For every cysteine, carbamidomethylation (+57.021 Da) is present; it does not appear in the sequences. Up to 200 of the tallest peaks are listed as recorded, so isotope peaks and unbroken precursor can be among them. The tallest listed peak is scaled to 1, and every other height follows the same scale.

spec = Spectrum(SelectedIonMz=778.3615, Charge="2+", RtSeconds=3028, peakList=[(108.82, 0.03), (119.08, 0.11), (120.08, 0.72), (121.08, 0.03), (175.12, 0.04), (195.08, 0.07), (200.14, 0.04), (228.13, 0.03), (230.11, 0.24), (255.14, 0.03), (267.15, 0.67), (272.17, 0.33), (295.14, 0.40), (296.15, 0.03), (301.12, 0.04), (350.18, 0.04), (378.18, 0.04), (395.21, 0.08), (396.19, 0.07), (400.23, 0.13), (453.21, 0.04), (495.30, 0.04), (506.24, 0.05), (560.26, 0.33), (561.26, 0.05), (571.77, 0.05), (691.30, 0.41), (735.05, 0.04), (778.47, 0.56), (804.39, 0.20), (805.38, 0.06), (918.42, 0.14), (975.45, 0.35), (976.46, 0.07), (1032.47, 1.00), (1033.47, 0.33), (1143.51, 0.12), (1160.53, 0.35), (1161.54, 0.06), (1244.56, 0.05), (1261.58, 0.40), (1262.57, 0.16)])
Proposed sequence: FFTQGGNLMCQPR
Assignment confidence: secure
Other candidates: none
Modified residues: only the fixed ones
Mass error: +0.8 ppm
Intensity explained: 86%
Stretches of unproven order: none
Ions assigned:
175.12  y1+
272.17  y2+
400.23  y3+
560.26  y4+
691.30  y5+
804.39  y6+
918.42  y7+
975.45  y8+
1032.47  y9+
1160.53  y10+
1261.58  y11+
295.14  b2+
396.19  b3+
255.14  y2-NH3+
1143.51  y10-NH3+
1244.56  y11-NH3+
378.18  b3-H2O+
506.24  b4-H2O+
267.15  a2+
200.14  int NL-CO
228.13  int NL
230.11  int TQ
120.08  immonium F
121.08  immonium F M+1
296.15  b2+ M+1
561.26  y4+ M+1
976.46  y8+ M+1
1033.47  y9+ M+1
1161.54  y10+ M+1
1262.57  y11+ M+1

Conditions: Sample: Homo sapiens. Fragmentation type: HCD.